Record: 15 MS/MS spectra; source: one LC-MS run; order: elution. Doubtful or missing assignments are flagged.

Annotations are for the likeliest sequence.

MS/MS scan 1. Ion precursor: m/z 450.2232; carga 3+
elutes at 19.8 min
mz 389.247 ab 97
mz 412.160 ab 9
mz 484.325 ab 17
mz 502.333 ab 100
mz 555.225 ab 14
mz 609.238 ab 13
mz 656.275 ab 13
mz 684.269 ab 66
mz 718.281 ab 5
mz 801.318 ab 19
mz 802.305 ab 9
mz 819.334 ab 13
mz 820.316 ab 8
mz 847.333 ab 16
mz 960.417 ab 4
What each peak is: none
Top candidate: no confident match

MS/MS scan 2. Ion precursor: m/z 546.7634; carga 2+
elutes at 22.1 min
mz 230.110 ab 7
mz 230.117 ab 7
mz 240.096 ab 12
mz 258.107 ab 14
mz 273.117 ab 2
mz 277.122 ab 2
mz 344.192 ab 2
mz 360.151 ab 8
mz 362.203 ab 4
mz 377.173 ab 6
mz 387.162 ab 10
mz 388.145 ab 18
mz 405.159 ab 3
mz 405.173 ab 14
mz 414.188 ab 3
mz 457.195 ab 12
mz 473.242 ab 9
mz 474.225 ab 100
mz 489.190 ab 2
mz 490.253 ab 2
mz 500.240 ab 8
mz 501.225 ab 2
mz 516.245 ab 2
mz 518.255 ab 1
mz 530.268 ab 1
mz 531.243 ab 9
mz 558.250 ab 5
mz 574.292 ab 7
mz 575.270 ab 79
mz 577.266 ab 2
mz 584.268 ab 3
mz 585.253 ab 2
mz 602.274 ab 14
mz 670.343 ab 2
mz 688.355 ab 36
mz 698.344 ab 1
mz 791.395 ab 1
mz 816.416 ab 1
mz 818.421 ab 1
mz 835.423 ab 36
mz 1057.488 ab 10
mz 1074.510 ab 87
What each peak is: {"377.173": "y3", "474.225": "y4", "575.270": "y5", "688.355": "y6", "835.423": "y7", "258.107": "b2", "405.173": "b3", "518.255": "b4", "273.117": "y2-17", "360.151": "y3-17", "457.195": "y4-17", "558.250": "y5-17", "670.343": "y6-18", "240.096": "b2-18", "387.162": "b3-18", "388.145": "b3-17", "500.240": "b4-18", "501.225": "b4-17", "602.274": "b5-17", "698.344": "b6-18", "230.110": "a2", "344.192": "internal-FLT-18", "362.203": "internal-FLT"}
Top candidate: QEFLTPSN(deam)R
P(correct): 0.98
Not ruled out: none
Mods: deamidation on N8
Backbone bonds with an ion: 5 of 8
From protein: Laccase BP76 (A0A0S3AND7)
Location: 37-45

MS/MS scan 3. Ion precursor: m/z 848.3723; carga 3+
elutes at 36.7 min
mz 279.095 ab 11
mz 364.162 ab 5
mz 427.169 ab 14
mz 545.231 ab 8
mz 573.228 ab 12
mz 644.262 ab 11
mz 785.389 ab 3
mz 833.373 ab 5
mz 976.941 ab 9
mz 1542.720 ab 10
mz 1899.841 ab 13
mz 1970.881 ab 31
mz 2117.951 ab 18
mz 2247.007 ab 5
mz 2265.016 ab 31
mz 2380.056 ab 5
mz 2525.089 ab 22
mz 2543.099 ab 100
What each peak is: {"1542.720": "y13", "1899.841": "y16", "1970.881": "y17", "2117.951": "y18", "2265.016": "y19", "2380.056": "y20", "279.095": "b2", "573.228": "b4", "644.262": "b5", "976.941": "y17-18^2", "2247.007": "y19-18", "545.231": "a4", "2543.099": "precursor"}
Top candidate: YDFFANNEGTLYWHSHDGLQ(deam)K
P(correct): 0.60
Not ruled out: YDFFANN(deam)EGTLYWHSHDGLQK - 0.05; YDFFAN(deam)NEGTLYWHSHDGLQK - 0.05
The doubt is over which residue is modified.

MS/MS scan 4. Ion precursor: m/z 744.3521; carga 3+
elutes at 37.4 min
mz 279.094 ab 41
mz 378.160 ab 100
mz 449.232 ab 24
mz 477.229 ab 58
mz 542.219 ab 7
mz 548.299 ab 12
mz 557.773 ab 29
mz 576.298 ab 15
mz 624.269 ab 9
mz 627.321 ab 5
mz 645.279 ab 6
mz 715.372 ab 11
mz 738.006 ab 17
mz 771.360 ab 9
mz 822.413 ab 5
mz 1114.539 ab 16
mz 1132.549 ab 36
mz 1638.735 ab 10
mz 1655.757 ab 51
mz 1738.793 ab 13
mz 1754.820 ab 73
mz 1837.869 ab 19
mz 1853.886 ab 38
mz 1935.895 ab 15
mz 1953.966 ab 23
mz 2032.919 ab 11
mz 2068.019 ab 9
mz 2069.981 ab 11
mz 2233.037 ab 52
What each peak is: {"1114.539": "y9", "557.773": "y9^2", "771.360": "y13^2", "1655.757": "y14", "1754.820": "y15", "1853.886": "y16", "279.094": "b2", "378.160": "b3", "477.229": "b4", "576.298": "b5", "1638.735": "y14-17", "1935.895": "b17-18", "449.232": "a4", "548.299": "a5"}
Top candidate: YDVVVNANQNPGT(-h2o)YWIHMK
P(correct): 0.35
Not ruled out: none

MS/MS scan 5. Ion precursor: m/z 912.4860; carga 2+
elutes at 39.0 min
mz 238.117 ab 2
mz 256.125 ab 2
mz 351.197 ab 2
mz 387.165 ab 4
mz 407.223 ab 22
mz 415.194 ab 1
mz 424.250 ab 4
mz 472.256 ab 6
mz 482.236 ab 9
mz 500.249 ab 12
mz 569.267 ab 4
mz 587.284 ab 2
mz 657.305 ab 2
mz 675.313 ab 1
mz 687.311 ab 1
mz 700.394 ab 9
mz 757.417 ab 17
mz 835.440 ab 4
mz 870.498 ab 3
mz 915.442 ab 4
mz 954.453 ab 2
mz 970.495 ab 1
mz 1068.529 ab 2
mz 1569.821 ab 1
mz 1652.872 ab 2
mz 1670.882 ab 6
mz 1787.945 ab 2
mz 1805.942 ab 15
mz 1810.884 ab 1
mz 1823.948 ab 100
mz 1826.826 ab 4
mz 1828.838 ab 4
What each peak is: {"407.223": "y3", "700.394": "y6", "757.417": "y7", "870.498": "y8", "835.440": "y16^2", "256.125": "b3", "387.165": "b4", "500.249": "b5", "587.284": "b6", "954.453": "b10", "1652.872": "y16-17", "238.117": "b3-18", "482.236": "b5-18", "569.267": "b6-18", "472.256": "a5", "1823.948": "precursor", "351.197": "internal-GPPV"}
Top candidate: GPTMLSS(-h2o)GQLIGPPVPYK
P(correct): 0.70
Not ruled out: GPTMLS(-h2o)SGQLIGPPVPYK - 0.15
The doubt is over which residue is modified.
From protein: Laccase BP76 (A0A0S3AND7)
Location: 256-273

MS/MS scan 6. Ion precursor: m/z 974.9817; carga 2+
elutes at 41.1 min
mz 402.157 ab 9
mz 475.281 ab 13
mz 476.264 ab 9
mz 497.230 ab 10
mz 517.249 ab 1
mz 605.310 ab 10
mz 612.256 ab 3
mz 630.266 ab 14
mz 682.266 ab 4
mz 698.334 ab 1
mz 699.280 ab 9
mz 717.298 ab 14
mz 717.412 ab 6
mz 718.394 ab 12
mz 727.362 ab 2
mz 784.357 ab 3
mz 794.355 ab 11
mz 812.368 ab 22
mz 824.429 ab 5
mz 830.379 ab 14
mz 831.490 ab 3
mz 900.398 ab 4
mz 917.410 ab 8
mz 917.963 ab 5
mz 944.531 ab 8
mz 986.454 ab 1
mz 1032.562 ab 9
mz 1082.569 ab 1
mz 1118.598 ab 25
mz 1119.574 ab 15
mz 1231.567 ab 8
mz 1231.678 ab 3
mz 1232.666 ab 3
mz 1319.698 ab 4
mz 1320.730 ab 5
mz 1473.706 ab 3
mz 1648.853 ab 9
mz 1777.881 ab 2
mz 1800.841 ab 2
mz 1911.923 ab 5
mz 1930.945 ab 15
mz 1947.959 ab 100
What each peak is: {"476.264": "y4", "605.310": "y5", "718.394": "y6", "831.490": "y7", "1032.562": "y9", "1119.574": "y10", "1232.666": "y11", "1319.698": "y12", "1648.853": "y15", "1777.881": "y16", "917.963": "y17^2", "402.157": "b4", "630.266": "b6", "717.298": "b7", "830.379": "b8", "917.410": "b9", "1231.567": "b12", "1473.706": "b14", "497.230": "b5-18", "612.256": "b6-18", "699.280": "b7-18", "812.368": "b8-18", "900.398": "b9-17", "986.454": "b10-18"}
Top candidate: NGETLDSISSNLLETN(deam)LK
P(correct): 0.95
Not ruled out: none
Mods: deamidation on N16
Backbone bonds with an ion: 12 of 17
From protein: Laccase BP76 (A0A0S3AND7)
Location: 562-579

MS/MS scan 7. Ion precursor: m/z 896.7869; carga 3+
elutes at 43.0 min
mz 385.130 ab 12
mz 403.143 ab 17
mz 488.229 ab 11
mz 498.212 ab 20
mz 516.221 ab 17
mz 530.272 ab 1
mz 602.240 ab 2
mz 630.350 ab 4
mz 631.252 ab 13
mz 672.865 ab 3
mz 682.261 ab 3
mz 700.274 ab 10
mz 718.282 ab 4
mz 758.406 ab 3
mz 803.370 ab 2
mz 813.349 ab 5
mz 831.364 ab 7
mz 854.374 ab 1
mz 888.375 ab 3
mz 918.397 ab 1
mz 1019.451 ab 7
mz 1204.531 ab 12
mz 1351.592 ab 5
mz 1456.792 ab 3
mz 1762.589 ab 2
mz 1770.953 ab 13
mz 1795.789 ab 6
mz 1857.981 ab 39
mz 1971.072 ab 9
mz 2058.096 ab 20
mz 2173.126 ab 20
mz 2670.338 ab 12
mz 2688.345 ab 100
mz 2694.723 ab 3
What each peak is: {"630.350": "y6", "758.406": "y7", "1456.792": "y13", "1770.953": "y16", "1857.981": "y17", "1971.072": "y18", "2058.096": "y19", "2173.126": "y20", "403.143": "b4", "516.221": "b5", "631.252": "b6", "718.282": "b7", "831.364": "b8", "918.397": "b9", "385.130": "b4-18", "498.212": "b5-18", "700.274": "b7-18", "813.349": "b8-18", "488.229": "a5", "803.370": "a8", "2688.345": "precursor"}
Top candidate: N(deam)GETLDSISSNLLETNLKQSSLPAR
P(correct): 0.90
Not ruled out: none
Mods: deamidation on N1
Backbone bonds with an ion: 9 of 24
From protein: Laccase BP76 (A0A0S3AND7)
Location: 562-586

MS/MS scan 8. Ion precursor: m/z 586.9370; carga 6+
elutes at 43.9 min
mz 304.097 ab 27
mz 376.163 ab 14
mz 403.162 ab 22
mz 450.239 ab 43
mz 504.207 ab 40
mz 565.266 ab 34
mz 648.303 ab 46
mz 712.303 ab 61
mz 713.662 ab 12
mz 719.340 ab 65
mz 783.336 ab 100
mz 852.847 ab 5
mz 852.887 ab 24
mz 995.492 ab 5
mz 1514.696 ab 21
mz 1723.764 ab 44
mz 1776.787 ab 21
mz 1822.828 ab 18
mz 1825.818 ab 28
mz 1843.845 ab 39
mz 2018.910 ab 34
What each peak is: {"450.239": "y3", "565.266": "y4", "712.303": "y5", "783.336": "y6", "995.492": "y8", "304.097": "b3", "403.162": "b4", "504.207": "b5", "648.303": "y5-64", "719.340": "y6-64"}
Top candidate: MGDVTPASDLHHPFHLHGYDFFVIAM(ox)DQFR
P(correct): 0.90
Not ruled out: none
Mods: oxidation on M26
Backbone bonds with an ion: 8 of 29
From protein: Laccase BP76 (A0A0S3AND7)
Location: 532-561
Specificity: one end was not made by the enzyme

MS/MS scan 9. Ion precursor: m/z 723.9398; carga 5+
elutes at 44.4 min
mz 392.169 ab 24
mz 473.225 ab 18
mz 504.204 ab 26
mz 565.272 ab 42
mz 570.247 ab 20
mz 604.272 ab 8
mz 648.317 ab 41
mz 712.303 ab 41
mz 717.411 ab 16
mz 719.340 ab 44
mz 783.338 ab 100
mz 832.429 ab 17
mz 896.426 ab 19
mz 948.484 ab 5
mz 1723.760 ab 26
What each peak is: {"565.272": "y4", "712.303": "y5", "783.338": "y6", "392.169": "y6^2", "896.426": "y7", "719.340": "y6-64", "832.429": "y7-64", "1723.760": "b16-18"}
Top candidate: VMGDVTPASDLHHPFHLHGYDFFVIAM(ox)DQFR
P(correct): 0.60
Not ruled out: none

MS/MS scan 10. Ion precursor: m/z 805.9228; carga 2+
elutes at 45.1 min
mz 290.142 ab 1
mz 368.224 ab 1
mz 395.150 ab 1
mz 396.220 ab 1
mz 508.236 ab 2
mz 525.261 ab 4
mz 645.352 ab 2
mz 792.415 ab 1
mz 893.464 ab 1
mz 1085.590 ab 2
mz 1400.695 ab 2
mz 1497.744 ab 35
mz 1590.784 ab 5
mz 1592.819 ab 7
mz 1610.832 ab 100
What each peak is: none
Top candidate: unidentified

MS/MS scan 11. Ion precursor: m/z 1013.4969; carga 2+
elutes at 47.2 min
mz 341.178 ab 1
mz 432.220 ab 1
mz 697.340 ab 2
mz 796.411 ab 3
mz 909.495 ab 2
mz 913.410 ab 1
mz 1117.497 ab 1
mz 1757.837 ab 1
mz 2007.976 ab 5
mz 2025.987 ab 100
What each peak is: {"432.220": "y3", "913.410": "y7", "1117.497": "y9", "341.178": "b3", "697.340": "b6", "796.411": "b7", "909.495": "b8", "1757.837": "b15", "2025.987": "precursor"}
Top candidate: KPDENIVLGFGFYNYLH
P(correct): 0.90
Not ruled out: none
Mods: none
Backbone bonds with an ion: 7 of 16
From protein: Laccase BP76 (A0A0S3AND7)
Location: 427-443
Specificity: one end was not made by the enzyme

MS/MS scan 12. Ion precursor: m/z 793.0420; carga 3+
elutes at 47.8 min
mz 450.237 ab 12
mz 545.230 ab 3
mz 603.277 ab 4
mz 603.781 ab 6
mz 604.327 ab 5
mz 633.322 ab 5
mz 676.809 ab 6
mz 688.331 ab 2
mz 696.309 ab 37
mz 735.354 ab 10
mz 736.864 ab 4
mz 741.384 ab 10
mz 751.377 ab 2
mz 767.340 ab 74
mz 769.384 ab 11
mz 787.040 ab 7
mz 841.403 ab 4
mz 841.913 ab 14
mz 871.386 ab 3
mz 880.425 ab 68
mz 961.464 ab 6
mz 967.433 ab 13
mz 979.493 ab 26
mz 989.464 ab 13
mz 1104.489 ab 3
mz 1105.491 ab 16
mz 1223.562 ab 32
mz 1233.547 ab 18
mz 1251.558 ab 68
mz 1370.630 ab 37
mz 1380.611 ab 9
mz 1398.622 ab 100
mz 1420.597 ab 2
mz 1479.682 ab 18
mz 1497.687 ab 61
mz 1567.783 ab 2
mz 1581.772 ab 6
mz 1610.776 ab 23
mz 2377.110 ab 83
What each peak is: {"450.237": "y3", "696.309": "y5", "767.340": "y6", "880.425": "y7", "979.493": "y8", "769.384": "b6", "989.464": "b8", "1104.489": "b9", "1251.558": "b10", "1398.622": "b11", "1497.687": "b12", "1610.776": "b13", "841.403": "b14^2", "1370.630": "y11-18", "751.377": "b6-18", "1233.547": "b10-18", "1380.611": "b11-18", "1479.682": "b12-18", "741.384": "a6", "961.464": "a8", "1223.562": "a10", "787.040": "precursor-18^3", "2377.110": "precursor"}
Top candidate: HPFHLHGYDFFVIAMDQFR
P(correct): 0.90
Not ruled out: none
Mods: none
Backbone bonds with an ion: 9 of 18
From protein: Laccase BP76 (A0A0S3AND7)
Location: 543-561
Specificity: one end was not made by the enzyme

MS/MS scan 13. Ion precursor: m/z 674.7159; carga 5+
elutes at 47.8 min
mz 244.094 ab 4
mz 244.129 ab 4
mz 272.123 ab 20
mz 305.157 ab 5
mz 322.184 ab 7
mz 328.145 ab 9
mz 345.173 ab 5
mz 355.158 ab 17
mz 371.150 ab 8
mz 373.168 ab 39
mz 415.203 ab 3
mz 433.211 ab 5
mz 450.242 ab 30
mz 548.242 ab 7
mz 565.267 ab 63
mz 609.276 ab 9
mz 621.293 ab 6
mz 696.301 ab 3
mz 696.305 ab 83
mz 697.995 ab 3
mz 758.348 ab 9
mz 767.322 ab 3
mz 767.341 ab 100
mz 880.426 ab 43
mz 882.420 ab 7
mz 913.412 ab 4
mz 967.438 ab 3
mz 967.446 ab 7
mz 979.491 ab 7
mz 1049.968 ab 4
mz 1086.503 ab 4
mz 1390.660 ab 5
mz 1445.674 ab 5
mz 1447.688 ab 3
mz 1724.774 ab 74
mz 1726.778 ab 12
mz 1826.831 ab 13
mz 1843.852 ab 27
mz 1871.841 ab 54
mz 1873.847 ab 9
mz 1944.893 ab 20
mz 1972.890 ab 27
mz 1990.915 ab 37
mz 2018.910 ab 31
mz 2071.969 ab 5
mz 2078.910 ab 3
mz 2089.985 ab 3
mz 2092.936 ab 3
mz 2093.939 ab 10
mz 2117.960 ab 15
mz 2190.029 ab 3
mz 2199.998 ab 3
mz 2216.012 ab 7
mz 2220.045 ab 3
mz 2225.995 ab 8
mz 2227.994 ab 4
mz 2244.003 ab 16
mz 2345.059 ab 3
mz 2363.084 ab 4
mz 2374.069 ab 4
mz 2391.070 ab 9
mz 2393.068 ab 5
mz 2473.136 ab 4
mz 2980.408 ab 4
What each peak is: {"322.184": "y2", "450.242": "y3", "565.267": "y4", "696.305": "y5", "767.341": "y6", "880.426": "y7", "979.491": "y8", "967.446": "y24^3", "272.123": "b3", "373.168": "b4", "2244.003": "b20", "2391.070": "b21", "305.157": "y2-17", "433.211": "y3-17", "548.242": "y4-17", "355.158": "b4-18", "2078.910": "b19-18", "2225.995": "b20-18", "244.129": "a3", "345.173": "a4", "2216.012": "a20", "2363.084": "a21", "371.150": "internal-PASD", "621.293": "internal-PASDLH"}
Top candidate: GDVTPASDLHHPFHLHGYDFFVIAMDQFR
P(correct): 0.90
Not ruled out: none
Mods: none
Backbone bonds with an ion: 11 of 28
From protein: Laccase BP76 (A0A0S3AND7)
Location: 533-561
Specificity: one end was not made by the enzyme

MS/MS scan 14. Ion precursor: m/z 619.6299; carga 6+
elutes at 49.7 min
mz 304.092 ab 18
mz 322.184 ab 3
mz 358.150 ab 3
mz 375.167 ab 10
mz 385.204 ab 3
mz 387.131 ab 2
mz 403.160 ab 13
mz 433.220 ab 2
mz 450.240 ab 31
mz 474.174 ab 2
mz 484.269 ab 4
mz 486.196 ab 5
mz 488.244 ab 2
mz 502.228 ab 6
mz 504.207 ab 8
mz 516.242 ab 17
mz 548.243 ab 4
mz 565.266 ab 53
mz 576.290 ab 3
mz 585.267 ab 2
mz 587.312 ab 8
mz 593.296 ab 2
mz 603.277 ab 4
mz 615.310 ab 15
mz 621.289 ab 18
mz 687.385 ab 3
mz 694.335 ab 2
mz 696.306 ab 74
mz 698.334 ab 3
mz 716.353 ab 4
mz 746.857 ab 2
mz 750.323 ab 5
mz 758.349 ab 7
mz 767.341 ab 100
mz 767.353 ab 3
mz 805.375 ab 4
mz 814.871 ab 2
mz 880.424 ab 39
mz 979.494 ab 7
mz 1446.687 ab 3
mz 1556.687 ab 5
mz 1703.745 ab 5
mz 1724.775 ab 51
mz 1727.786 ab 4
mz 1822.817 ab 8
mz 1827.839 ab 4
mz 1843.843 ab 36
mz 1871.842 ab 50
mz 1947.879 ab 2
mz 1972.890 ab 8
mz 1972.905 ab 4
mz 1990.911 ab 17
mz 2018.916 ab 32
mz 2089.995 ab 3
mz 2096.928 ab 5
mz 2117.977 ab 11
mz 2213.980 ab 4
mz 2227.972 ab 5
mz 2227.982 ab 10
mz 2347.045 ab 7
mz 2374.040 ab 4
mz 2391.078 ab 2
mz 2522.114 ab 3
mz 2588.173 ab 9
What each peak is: {"322.184": "y2", "450.240": "y3", "565.266": "y4", "696.306": "y5", "767.341": "y6", "880.424": "y7", "979.494": "y8", "516.242": "b5", "615.310": "b6", "716.353": "b7", "548.243": "y4-17", "375.167": "y6-18^2", "767.353": "y12-18^2", "1727.786": "y14-18", "488.244": "a5", "587.312": "a6", "304.092": "internal-MGD", "358.150": "internal-HGY", "403.160": "internal-VMGD", "621.289": "internal-PASDLH"}
Top candidate: IVMGDVTPASDLHHPFHLHGYDFFVIAMDQFR
P(correct): 0.90
Not ruled out: none
Mods: none
Backbone bonds with an ion: 10 of 31
From protein: Laccase BP76 (A0A0S3AND7)
Location: 530-561
Specificity: one end was not made by the enzyme

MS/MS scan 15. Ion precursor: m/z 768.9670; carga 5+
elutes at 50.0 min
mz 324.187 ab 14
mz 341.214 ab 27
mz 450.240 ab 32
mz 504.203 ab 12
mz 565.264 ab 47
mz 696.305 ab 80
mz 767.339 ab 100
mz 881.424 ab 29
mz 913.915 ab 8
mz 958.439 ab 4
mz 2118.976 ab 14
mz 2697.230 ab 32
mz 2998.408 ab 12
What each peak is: {"450.240": "y3", "565.264": "y4", "696.305": "y5", "767.339": "y6", "341.214": "b3", "324.187": "b3-17", "2697.230": "b24-18"}
Top candidate: QIVMGDVTPASDLHHPFHLHGYDFFVIAMDQFR
P(correct): 0.60
Not ruled out: none

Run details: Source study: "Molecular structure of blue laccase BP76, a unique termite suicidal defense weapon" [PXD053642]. organism=Neocapritermes taracua. The sample: material: purified blue laccase BP76 protein; extract: LysC and trypsin digest. Protein digestion was performed with trypsin. The mass spectrometer used for acquisition was timsTOF SCP.